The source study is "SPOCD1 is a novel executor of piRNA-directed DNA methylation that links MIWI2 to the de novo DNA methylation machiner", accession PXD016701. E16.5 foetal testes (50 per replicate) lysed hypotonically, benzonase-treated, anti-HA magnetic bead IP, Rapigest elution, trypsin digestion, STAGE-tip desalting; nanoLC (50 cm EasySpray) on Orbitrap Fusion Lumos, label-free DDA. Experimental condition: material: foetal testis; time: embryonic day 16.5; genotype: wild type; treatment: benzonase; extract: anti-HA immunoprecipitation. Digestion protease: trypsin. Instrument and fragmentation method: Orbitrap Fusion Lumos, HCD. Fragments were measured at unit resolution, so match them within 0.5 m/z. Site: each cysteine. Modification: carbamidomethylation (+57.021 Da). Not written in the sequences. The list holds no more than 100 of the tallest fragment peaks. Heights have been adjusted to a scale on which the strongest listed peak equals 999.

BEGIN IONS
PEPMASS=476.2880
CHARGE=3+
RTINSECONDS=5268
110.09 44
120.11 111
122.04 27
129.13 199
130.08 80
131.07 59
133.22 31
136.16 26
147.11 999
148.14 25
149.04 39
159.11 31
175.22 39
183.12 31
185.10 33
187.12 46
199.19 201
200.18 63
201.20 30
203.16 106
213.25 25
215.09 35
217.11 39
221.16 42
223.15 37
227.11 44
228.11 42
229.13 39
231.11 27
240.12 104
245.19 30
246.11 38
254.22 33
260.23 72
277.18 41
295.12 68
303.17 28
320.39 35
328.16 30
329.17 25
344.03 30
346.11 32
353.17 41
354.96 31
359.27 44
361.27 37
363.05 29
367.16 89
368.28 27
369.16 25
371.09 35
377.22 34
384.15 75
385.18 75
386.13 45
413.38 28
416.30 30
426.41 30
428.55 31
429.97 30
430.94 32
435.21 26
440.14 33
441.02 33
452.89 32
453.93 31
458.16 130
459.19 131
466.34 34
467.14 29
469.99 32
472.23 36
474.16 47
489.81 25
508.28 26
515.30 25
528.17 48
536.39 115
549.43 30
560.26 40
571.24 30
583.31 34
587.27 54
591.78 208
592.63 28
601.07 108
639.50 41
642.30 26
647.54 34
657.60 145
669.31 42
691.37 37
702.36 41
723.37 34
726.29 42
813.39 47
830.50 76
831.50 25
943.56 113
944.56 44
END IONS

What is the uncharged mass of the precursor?
Applying (m/z − 1.00728) × 3 yields 1425.842 Da.

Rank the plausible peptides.
LIEKLQDLDVIK
Confidence in the match: 0.99
Alternatives: nothing close

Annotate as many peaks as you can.
129.13 y1-18, 147.11 y1, 199.19 a2, 227.11 b2, 260.23 y2, 359.27 y3, 466.34 b4-18, 536.39 y9^2, 591.78 y10-18^2, 601.07 y10^2, 657.60 y11^2, 702.36 y6, 830.50 y7, 831.50 y7 13C, 943.56 y8, 944.56 y8 13C

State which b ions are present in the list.
b2.

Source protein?
E3 ubiquitin-protein ligase HERC2 (Herc2, Q4U2R1), residues 651 to 662; number of other genes with the same peptide: 1.

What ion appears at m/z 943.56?
m/z 943.56 is y8: the last 8 residues (LQDLDVIK), charge 1+.

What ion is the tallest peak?
For m/z 147.11, the assignment is y1: the last residue (K), charge 1+.